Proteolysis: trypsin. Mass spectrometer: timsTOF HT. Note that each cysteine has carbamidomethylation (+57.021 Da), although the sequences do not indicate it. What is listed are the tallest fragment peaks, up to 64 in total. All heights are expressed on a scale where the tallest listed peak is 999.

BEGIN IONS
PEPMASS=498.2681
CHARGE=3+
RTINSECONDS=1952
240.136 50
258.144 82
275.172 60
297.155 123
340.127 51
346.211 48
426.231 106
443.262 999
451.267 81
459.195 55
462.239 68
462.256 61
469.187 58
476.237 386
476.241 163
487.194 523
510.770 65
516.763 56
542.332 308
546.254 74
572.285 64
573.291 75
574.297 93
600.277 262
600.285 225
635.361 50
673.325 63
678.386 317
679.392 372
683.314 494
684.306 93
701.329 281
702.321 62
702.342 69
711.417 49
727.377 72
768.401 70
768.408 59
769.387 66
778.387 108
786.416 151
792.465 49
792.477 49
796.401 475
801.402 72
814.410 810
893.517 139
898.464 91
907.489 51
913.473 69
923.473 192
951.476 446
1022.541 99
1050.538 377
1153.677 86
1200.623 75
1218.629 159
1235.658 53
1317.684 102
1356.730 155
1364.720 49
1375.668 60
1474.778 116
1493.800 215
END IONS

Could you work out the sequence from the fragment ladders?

Precursor m/z = 498.2681, charge = 3+, neutral mass = 1491.782 Da.

With water plus a proton (19.018) as the starting point, the y ladder from the C-terminus reads:
y2 275.172: +256.154 = a gap that fits K + Q (order open)
y3 346.211: +71.039 = A
y4 443.262: +97.051 = P
y5 542.332: +99.070 = V
y6 679.392: +137.060 = H
y7 792.477: +113.085 = L/I
y8 893.517: +101.040 = T
y10 1153.677: +260.160 = a gap that fits F + L/I (order open)
Beyond the last y ion, up to the whole peptide (MH+): 339.11 = a gap, left open

From the N-terminus, the b series, with one proton (1.007) as its origin:
b? 340.127: +339.120 = a gap, left open
b? 487.194: +147.067 = F
b? 600.277: +113.083 = L/I
b? 701.329: +101.052 = T
b? 814.410: +113.081 = L/I
b? 951.476: +137.066 = H
b? 1050.538: +99.062 = V
b? 1218.629: +168.091 = a gap that fits A + P (order open)
Final b -> MH+ less water: 256.15 = a gap that fits K + Q (order open)

Result: <339.120>FLTLHVPA<256.154>, incomplete where a mass is shown. L stands for leucine or isoleucine, which have the same mass.

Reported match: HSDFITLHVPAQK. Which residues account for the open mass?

The gap of 339.120 is HSD, calculated 339.118.
The gap of 256.154 is QK, calculated 256.154.
Whole peptide: calculated 1491.783 Da, measured 1491.782.

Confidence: confident
Fragment annotation: 258.144 -> y2-NH3+, 275.172 -> y2+, 297.155 -> internal PAQ, 340.127 -> b3+, 346.211 -> y3+, 426.231 -> y4-NH3+, 443.262 -> y4+, 451.267 -> internal TLHV, 469.187 -> b4-H2O+, 476.237 -> b8++, 487.194 -> b4+, 516.763 -> b9-H2O++, 542.332 -> y5+, 572.285 -> a5+, 574.297 -> b10++, 600.277 -> b5+, 679.392 -> y6+, 683.314 -> b6-H2O+, 701.329 -> b6+, 786.416 -> a7+, 792.477 -> y7+, 796.401 -> b7-H2O+, 814.410 -> b7+, 893.517 -> y8+, 923.473 -> a8+, 951.476 -> b8+, 1022.541 -> a9+, 1050.538 -> b9+, 1153.677 -> y10+, 1200.623 -> b11-H2O+, 1218.629 -> b11+